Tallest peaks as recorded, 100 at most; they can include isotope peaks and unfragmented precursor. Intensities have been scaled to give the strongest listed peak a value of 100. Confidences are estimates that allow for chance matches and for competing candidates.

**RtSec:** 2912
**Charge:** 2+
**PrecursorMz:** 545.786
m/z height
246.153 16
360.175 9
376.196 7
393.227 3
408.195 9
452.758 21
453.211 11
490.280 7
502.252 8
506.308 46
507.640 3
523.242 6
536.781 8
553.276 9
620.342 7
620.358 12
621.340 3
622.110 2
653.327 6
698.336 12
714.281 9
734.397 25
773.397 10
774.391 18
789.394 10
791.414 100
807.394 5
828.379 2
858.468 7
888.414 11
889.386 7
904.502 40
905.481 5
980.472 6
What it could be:
1. GEIGNNLFAR	secure
Modifications: none | Bonds covered: 7 of 9 | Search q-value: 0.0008 | Termini: one end was not made by the enzyme
Annotation: 791.414 y7+, 506.308 y4+, 904.502 y8+, 734.397 y6+, 452.758 y8++, 774.391 y7-NH3+, 246.153 y2+, 620.358 y5+, 698.336 b7+, 453.211 b5-H2O+, 536.781 p-H2O++, 376.196 y3-NH3+, 393.227 y3+, 828.379 b8-NH3+

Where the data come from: This one is from Flavobacterium johnsoniae. Recorded for this sample: medium: CYE medium. The sample was digested using trypsin. Recorded on timsTOF Pro.